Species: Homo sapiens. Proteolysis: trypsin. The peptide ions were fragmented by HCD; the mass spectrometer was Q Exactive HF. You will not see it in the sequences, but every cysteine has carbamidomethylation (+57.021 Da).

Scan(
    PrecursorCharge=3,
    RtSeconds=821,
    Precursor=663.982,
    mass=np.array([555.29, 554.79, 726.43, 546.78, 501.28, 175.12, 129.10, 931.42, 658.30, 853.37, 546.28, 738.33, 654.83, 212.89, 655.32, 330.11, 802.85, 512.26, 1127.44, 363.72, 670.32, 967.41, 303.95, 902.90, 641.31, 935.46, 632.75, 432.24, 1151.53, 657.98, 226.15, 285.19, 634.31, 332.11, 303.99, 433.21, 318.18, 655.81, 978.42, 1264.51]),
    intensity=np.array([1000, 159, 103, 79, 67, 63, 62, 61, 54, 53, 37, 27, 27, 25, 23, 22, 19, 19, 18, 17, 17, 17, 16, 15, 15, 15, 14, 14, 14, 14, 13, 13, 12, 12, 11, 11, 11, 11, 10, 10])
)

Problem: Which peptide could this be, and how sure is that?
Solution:
1. KGVTECYECHPKPTQR (0.99)

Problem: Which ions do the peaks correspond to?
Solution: y(1) (175.12); b(3) (285.19); y(6)++ (363.72); y(7)++ (432.24); y(4) (501.28); y(8)++ (512.26); b(10)++ (632.75); precursor-H2O+++ (657.98); y(10)++ (658.30); y(6) (726.43); y(11)++ (738.33); y(12)++ (802.85); y(13)++ (853.37); y(14)++ (902.90); y(15)++ (931.42); b(8) (967.41); b(9) (1127.44); b(10) (1264.51)